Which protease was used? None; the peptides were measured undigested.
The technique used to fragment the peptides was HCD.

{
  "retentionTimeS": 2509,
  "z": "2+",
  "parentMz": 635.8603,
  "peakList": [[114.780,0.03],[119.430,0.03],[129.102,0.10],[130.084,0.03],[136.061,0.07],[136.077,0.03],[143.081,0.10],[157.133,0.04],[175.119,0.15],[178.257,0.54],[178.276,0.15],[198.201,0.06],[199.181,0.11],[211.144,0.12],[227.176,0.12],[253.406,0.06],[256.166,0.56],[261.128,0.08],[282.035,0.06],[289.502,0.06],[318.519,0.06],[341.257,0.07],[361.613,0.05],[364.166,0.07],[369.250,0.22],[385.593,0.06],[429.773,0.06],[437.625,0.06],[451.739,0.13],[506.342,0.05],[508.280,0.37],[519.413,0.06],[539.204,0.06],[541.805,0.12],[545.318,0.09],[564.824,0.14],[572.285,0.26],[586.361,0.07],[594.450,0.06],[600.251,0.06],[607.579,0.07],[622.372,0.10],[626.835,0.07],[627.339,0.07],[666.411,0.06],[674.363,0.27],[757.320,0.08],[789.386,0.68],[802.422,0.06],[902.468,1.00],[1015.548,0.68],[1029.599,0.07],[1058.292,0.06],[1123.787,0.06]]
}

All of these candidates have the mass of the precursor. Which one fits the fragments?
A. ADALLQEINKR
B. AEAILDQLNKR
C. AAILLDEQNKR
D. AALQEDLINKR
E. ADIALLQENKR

Answer: C, AAILLDEQNKR. Ion types: b and y; matched: 1 for A, 1 for B, 12 for C, 6 for D and 2 for E.

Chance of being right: 99%
Fragment matches:
143.081  b2
175.119  y1
199.181  int(IL-28)
227.176  int(IL)
256.166  b3
341.257  a4
369.250  b4
451.739  y7^2
508.280  y8^2
545.318  y4
564.824  y9^2
627.339  prec-17^2
674.363  y5
789.386  y6
902.468  y7
1015.548  y8